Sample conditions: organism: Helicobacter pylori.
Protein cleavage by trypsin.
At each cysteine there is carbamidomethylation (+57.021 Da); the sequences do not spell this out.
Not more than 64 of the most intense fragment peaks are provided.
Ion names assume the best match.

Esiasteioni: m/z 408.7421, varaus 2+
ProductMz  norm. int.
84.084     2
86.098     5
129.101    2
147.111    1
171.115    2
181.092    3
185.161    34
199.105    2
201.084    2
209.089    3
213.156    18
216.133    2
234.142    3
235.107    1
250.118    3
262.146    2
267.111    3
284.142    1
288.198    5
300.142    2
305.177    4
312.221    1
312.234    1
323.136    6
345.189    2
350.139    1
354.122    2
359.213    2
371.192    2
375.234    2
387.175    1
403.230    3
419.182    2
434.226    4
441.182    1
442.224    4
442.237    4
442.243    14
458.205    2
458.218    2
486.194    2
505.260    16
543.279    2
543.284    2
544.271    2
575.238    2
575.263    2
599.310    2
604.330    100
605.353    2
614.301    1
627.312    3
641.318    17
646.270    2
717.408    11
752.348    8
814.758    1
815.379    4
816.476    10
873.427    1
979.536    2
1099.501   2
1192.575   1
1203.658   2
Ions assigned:
147.111	y1
234.142	y2
305.177	y3
434.226	y4
505.260	y5
604.330	y6
717.408	y7
359.213	y7 2+
213.156	b2
312.234	b3
129.101	y1-H2O
216.133	y2-H2O
185.161	a2
816.476	prec
201.084	AE internal
371.192	VAEA internal
86.098	L/I immonium
Assignment: VIVAEASK, very high, 99%
Mods: none; Calculated monoisotopic mass: 815.4753 Da; Error: -6.9 ppm; Matched intensity: 61%; Cleavages seen: 7 of 7; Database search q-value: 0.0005; Measured neutral mass: 815.470 Da; Order not fixed by the main ion series: none